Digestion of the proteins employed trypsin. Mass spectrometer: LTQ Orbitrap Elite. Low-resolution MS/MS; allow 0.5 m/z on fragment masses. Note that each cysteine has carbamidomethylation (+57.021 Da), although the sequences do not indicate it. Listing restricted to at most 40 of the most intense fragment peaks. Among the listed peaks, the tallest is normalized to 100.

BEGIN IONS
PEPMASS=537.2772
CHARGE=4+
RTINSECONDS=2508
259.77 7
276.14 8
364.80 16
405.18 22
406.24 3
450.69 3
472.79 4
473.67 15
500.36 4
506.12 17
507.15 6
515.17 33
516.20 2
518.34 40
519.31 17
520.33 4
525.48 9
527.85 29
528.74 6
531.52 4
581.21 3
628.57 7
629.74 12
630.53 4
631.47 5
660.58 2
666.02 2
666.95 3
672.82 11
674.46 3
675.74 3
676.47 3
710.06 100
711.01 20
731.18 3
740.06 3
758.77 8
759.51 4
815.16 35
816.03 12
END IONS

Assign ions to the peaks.
276.14 [y2], 405.18 [y3], 518.34 [y4], 631.47 [y5], 364.80 [y6^2], 666.02 [y11^2], 629.74 [y15^3], 515.17 [b8^2], 710.06 [b11^2], 473.67 [b11^3], 815.16 [b13^2], 506.12 [b12^3 or b8-H2O^2], 758.77 [y12^2 or b12^2], 406.24 [y3 isotope], 519.31 [y4 isotope]

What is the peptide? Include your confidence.
  MKPLCWGRPEYPLLETR 99%

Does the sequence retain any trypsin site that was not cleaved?
None were missed.

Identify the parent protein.
Ribosomal protein L11, putative (30M24.135, Q586R9), residues 160 to 176.